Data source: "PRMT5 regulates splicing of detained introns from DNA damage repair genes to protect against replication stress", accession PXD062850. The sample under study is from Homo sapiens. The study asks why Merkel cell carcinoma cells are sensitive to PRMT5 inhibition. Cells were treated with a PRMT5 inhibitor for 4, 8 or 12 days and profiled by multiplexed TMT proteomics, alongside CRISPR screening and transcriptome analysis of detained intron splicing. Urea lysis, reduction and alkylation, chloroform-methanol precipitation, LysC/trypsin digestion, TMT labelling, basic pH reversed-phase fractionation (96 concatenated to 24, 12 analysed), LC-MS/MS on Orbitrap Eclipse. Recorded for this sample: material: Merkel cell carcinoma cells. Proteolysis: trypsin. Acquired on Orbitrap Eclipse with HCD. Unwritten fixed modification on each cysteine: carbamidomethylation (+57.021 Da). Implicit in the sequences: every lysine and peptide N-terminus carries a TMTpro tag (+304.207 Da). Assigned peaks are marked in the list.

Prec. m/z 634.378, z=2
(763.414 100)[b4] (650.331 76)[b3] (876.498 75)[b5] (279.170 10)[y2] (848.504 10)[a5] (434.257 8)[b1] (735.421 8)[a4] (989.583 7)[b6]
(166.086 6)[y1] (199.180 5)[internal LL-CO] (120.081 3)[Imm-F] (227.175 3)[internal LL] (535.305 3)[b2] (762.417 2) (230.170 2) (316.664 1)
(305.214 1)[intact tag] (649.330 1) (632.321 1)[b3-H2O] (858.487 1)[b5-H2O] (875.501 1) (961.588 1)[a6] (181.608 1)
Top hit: ETDLLILF
Est. probability: 99%
Modifications: only the fixed ones
Chemical formula: C54[13C]7H99N9[15N]2O17
Intensity explained: 97%
Cleavages seen: 7 of 7
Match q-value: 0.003
Source protein: Lupus La protein (SSB, P05455)
Position in protein: 177-184
Measured neutral mass: 1266.741 Da
Peptide ends: one end was not made by the enzyme
Residues whose order the peaks leave open: none